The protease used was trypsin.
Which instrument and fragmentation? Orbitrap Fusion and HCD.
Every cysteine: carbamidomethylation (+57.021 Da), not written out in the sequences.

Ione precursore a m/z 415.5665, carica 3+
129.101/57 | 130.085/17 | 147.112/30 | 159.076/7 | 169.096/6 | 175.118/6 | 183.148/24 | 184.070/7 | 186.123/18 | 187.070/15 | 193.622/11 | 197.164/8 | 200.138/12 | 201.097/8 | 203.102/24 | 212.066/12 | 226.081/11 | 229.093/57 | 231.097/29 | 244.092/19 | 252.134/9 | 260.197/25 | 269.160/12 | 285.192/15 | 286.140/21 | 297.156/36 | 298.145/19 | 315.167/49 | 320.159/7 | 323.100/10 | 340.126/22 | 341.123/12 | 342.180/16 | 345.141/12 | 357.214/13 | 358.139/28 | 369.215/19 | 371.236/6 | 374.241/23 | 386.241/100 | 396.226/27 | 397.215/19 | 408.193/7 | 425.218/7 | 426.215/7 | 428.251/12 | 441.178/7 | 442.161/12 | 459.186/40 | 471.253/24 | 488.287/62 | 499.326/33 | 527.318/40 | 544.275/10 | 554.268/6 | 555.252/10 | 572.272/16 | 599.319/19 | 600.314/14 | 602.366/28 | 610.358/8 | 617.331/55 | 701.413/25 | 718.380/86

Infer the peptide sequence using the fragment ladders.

The precursor m/z of 415.5665 at charge 3+ translates to a neutral mass of 1243.678 Da.

From a start of water plus a proton (19.018), the y ions read from the C-terminal end:
y1 147.112: +128.094 = K
y2 260.197: +113.085 = L/I
y3 374.241: +114.044 = N
y4 488.287: +114.046 = N
y5 617.331: +129.044 = E
y6 718.380: +101.049 = T
How far from the last y ion to MH+? 526.30 = a gap, left open

b ladder (N-terminus first), start = proton (1.007):
b2 186.123: +185.116 = a gap that may be G + K (this step gives no order)
b3 315.167: +129.044 = E
b5 527.318: +212.151 = a gap that may be L/I + V (this step gives no order)

Partial sequence: (185.116 Da)E(212.151 Da)TENNLK. Leu and Ile weigh the same, so both are written L.

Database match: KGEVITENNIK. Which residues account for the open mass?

185.116 = KG (calculated 185.116)
212.151 = VI (calculated 212.152)
Peptide mass: 1243.677 Da (calculated).

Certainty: 99%
Annotated peaks:
* 129.101 = y1-H2O
* 130.085 = y1-NH3
* 147.112 = y1
* 159.076 = GE-CO internal
* 169.096 = b2-NH3
* 186.123 = b2
* 187.070 = GE internal
* 201.097 = NN-CO internal
* 203.102 = TE-CO internal
* 226.081 = EN-H2O internal
* 229.093 = NN internal
* 231.097 = TE internal
* 244.092 = EN internal
* 260.197 = y2
* 286.140 = GEV internal
* 297.156 = b3-H2O
* 298.145 = b3-NH3
* 315.167 = b3
* 340.126 = ENN-H2O internal
* 342.180 = NNI internal
* 345.141 = TEN internal
* 357.214 = y3-NH3
* 358.139 = ENN internal
* 374.241 = y3
* 396.226 = b4-H2O
* 397.215 = b4-NH3
* 459.186 = TENN internal
* 471.253 = y4-NH3
* 488.287 = y4
* 499.326 = a5
* 527.318 = b5
* 599.319 = y5-H2O
* 610.358 = b6-H2O
* 617.331 = y5
* 718.380 = y6